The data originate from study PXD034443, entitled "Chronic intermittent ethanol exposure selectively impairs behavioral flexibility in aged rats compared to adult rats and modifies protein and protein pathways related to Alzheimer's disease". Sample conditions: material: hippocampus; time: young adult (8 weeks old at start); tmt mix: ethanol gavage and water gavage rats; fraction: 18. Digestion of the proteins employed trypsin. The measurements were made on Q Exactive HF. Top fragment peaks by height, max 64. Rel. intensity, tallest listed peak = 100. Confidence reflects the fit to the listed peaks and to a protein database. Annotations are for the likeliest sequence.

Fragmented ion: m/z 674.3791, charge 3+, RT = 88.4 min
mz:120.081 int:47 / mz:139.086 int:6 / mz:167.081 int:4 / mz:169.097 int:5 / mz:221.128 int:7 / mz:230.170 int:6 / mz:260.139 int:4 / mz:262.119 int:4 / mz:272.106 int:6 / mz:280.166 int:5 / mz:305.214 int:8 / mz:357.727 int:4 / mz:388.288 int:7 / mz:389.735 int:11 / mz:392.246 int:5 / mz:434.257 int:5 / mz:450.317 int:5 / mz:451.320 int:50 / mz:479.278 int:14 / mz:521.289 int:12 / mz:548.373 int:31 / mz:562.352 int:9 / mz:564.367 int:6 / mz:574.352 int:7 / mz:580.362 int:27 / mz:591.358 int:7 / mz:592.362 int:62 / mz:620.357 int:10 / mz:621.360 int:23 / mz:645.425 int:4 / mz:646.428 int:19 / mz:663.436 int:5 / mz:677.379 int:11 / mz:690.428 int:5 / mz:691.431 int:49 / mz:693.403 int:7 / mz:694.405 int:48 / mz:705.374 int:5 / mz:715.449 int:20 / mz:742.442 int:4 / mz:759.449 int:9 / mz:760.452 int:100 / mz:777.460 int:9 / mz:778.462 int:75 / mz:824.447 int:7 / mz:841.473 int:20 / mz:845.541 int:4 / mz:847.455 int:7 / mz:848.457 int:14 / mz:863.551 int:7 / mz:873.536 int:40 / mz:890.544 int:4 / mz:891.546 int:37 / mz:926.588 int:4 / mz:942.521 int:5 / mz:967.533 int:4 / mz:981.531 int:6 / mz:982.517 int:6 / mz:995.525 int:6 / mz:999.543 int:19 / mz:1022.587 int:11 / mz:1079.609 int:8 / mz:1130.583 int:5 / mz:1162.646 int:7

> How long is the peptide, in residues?
13 residues long.

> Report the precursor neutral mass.
By the relation M = (m/z − 1.00728) × 3, M is 2020.115 Da.

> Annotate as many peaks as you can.
120.08: imm. F; 262.12: internal FN; 305.21: whole tag; 392.25: b1; 451.32: y1; 479.28: b2; 562.35: y2-H2O; 564.37: a3; 574.35: b3-H2O; 580.36: y2; 592.36: b3; 663.44: a4; 677.38: y3-NH3; 691.43: b4; 694.41: y3; 760.45: b5-H2O; 778.46: b5; 824.45: y4-NH3; 841.47: y4; 863.55: a6; 873.54: b6-H2O; 891.55: b6; 942.52: y5; 981.53: y6-H2O; 982.52: y6-NH3; 999.54: y6; 1022.59: b7; 1079.61: b8; 1130.58: y7; 1162.65: b9-H2O

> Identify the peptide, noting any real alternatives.
(+304.21)-SSLVSLMGTFNEK(+304.21), probability 0.99

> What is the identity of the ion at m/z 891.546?
At m/z 891.546: b6, corresponding to the first 6 residues (SSLVSL), charge 1+.

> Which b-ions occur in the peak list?
b1, b2, b3, b4, b5, b6, b7 and b8.

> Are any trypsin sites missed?
No.